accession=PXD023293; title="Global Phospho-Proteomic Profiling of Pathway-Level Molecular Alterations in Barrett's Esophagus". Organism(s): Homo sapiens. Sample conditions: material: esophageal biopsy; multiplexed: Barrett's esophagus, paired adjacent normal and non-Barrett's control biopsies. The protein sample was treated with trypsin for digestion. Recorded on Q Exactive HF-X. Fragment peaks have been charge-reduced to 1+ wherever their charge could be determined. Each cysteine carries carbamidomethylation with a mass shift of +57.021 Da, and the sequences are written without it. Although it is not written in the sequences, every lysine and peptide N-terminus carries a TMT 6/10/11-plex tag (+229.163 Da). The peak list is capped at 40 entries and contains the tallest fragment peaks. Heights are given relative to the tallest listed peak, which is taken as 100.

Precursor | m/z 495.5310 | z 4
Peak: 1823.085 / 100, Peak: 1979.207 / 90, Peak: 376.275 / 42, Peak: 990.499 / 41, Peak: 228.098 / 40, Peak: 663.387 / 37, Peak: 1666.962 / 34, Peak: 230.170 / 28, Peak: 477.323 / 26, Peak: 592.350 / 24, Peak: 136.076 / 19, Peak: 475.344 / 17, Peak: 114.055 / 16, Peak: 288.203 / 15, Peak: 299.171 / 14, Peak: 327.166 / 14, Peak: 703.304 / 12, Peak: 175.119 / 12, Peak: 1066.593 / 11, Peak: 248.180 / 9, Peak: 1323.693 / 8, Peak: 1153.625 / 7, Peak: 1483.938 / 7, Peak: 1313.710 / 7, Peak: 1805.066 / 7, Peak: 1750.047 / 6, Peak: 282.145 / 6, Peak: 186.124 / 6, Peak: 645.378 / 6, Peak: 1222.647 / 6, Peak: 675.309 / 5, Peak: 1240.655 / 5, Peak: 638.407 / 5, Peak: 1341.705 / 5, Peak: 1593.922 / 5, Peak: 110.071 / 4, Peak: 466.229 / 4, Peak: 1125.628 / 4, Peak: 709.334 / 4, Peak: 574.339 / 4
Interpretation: YNSDKSSTYVK, high, 99%
Elemental formula: C80[13C]12H146N17[15N]3O27; Intensity explained: 24%; Bond coverage: 7 of 10; Source protein: Cathepsin D (CTSD, P07339); Protein's organism: Homo sapiens; Precursor neutral mass: 1978.095 Da; Order not fixed by the main ion series: Y1-D4
Assignments: 136.076 immonium Y, 230.170 tag ion, 376.275 y1+, 475.344 y2+, 638.407 y3+, 709.334 b4+, 1066.593 b5+, 1125.628 a6+, 1153.625 b6+, 1222.647 b7-H2O+, 1240.655 b7+, 1313.710 a8+, 1323.693 b8-H2O+, 1341.705 b8+